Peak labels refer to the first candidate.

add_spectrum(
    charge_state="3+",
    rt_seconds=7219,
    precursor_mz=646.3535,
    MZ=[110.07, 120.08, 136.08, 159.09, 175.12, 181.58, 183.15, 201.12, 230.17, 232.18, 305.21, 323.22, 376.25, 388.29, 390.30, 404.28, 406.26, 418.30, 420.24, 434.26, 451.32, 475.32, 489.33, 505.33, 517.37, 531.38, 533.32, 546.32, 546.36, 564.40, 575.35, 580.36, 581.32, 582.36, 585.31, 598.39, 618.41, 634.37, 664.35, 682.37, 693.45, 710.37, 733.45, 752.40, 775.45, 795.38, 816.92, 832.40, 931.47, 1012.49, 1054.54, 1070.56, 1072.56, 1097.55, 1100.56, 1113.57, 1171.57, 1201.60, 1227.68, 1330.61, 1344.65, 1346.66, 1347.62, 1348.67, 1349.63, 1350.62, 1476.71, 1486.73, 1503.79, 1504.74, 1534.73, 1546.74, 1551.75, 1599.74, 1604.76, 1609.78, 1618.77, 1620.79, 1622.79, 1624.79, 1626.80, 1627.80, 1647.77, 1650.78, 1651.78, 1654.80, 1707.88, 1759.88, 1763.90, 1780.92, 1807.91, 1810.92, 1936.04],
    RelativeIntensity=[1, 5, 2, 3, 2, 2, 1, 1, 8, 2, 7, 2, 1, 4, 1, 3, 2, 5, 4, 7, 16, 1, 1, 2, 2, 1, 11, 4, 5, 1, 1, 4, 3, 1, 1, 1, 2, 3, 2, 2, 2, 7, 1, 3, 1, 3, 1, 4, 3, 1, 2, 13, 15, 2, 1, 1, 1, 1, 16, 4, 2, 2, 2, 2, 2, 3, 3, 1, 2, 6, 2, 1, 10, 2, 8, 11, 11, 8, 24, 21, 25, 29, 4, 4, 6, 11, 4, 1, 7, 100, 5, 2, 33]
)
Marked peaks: nothing assigned
Peptide: none found

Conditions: Taxonomy: Mus musculus. Recorded for this sample: material: chondrocytes; extract: total protein (unenriched); fraction: 02. Cleaved with trypsin. For these measurements the instrument was Orbitrap Fusion Lumos.